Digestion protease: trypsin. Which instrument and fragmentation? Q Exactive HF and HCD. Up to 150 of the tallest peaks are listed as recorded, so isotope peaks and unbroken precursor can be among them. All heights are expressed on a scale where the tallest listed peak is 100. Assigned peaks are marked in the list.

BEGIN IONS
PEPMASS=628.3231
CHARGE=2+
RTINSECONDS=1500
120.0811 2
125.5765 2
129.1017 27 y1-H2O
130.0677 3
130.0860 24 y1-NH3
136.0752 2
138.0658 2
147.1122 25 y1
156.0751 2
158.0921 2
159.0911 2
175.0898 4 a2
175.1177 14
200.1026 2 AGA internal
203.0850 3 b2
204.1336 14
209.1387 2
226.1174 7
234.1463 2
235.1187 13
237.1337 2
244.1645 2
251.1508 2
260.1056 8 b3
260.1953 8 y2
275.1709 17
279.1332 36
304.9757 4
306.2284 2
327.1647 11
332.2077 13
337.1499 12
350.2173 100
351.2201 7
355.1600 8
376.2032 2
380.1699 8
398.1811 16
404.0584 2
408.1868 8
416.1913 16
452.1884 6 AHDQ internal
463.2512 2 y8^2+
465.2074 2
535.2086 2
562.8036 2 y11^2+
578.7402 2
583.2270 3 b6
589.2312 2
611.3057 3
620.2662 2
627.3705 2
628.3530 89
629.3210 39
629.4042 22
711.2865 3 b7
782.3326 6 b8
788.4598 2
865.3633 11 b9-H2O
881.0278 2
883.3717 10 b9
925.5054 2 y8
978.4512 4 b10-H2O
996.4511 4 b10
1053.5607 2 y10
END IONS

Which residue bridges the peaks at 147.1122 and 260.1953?
Taking the difference yields 113.0831, in agreement with leucine or isoleucine (L/I), residue mass 113.0841.

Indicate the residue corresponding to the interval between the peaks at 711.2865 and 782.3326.
A difference of 71.0461 is observed; it matches alanine (A), residue mass 71.0371.

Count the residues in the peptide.
12 residues.

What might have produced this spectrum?
MAGAHDQATLIK
ID confidence: confident
Alternative assignments: none